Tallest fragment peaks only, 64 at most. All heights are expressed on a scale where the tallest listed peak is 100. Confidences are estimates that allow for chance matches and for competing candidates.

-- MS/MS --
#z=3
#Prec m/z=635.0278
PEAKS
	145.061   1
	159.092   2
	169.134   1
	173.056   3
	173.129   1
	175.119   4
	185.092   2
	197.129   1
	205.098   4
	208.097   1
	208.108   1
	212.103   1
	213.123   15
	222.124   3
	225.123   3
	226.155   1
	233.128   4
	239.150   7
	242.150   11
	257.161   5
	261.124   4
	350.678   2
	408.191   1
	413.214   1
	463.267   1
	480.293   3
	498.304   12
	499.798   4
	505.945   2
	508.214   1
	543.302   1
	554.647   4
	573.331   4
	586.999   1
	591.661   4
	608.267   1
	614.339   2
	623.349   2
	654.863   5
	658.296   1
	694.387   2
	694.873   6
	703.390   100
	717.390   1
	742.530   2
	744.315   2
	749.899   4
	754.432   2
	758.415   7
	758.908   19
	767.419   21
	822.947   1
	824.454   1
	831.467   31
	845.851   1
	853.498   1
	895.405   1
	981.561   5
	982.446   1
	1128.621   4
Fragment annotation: 175.119: y_1+, 499.798: y_10++, 573.331: y_11++, 654.863: y_12++, 703.390: y_13++, 767.419: y_14++, 831.467: y_15++, 554.647: y_15+++, 242.150: b_2+, 498.304: b_4+, 758.415: b_6+, 754.432: y_7-NH3+, 853.498: y_8-NH3+, 981.561: y_10-NH3+, 1128.621: y_11-NH3+, 694.873: y_13-NH3++, 758.908: y_14-NH3++, 822.947: y_15-NH3++, 225.123: b_2-NH3+, 480.293: b_4-H2O+, 205.098: internal FG, 233.128: internal PY-CO, 257.161: internal QK, 261.124: internal PY, 408.191: internal PYF
Assignment: LQKQPYFGAVVGRVANR
Reliability: 90%
Other possibilities: nothing close
Mods: none | Chemical formula: C86H139N27O22 | Calculated mass: 1902.0588 Da | Mass error: +1.5 ppm

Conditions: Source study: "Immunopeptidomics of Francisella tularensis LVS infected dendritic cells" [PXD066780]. Was there a digestion step? No, the peptides were measured without protease treatment. Mass spectrometer: Q Exactive.